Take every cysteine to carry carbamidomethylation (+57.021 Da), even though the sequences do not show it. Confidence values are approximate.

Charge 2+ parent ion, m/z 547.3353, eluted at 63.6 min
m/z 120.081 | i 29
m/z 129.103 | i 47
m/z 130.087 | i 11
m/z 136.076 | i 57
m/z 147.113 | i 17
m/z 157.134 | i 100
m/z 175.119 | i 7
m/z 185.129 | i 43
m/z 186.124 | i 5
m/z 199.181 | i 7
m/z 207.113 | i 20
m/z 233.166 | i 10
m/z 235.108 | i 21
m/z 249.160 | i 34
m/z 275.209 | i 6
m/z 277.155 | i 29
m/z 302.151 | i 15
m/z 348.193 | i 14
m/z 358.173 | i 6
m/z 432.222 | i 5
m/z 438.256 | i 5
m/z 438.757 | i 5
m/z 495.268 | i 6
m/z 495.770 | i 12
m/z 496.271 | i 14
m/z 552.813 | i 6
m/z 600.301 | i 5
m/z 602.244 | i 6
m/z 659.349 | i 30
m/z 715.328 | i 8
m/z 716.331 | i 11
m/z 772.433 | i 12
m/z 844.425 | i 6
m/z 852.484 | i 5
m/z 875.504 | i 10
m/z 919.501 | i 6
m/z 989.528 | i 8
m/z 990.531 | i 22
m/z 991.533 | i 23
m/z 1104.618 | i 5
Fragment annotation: 129.10 = y1-H2O+; 130.09 = y1-NH3+; 136.08 = imm(Y); 147.11 = y1+; 852.48 = y8+
Peptide matches:
* KLSIGLTAYK (long shot, 30%)
* KISIGLTAYK (long shot, 30%)
* something unlisted (toss-up, 40%)
Leucine and isoleucine cannot be told apart here.
Neutral mass: 1092.656 Da

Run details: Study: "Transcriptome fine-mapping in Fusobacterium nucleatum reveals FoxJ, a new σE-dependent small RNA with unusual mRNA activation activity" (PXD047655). The sample is from Fusobacterium nucleatum subsp. nucleatum ATCC 23726. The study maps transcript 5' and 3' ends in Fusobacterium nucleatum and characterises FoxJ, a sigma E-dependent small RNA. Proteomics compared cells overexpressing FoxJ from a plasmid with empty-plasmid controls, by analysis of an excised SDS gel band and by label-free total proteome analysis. The sample: strain: ATCC 23726; material: cells; genome: NZ_CP028109.1. Protein digestion was performed with trypsin. Fragmentation was carried out by HCD, with Orbitrap Fusion as the instrument.